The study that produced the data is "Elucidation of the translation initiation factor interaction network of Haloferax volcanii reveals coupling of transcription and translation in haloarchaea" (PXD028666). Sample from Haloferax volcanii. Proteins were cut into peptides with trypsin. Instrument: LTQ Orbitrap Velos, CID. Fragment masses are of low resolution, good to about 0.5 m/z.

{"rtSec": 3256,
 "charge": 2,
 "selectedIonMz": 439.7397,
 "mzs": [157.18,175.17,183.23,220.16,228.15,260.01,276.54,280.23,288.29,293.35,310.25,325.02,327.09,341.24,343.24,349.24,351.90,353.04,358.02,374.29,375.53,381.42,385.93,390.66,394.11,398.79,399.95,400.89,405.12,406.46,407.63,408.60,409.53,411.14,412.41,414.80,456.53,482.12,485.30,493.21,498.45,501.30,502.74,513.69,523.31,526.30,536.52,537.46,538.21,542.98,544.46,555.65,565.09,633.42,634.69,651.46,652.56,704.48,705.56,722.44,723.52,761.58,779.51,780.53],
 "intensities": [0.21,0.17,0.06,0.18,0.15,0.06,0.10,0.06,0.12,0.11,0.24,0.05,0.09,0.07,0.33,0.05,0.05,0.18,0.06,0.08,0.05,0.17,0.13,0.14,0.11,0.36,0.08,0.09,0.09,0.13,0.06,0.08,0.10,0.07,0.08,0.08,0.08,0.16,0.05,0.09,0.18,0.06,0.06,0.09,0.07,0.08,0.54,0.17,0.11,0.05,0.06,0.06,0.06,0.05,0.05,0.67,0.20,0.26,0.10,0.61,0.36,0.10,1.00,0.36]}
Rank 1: VGADTFIR - very strong
Modified residues: none | Elemental formula: C39H63N11O12 | Monoisotopic mass: 877.4658 Da | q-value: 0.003 | Precursor neutral mass: 877.465 Da
Annotated peaks: y1+ = 175.17, y2+ = 288.29, y4+ = 536.52, y5+ = 651.46, y6+ = 722.44, y7+ = 779.51, b2+ = 157.18, b3+ = 228.15, b4+ = 343.24, b7+ = 704.48, y5-H2O+ = 633.42, y4+ iso1 = 537.46, y5+ iso1 = 652.56, b7+ iso1 = 705.56, y6+ iso1 = 723.52, y7+ iso1 = 780.53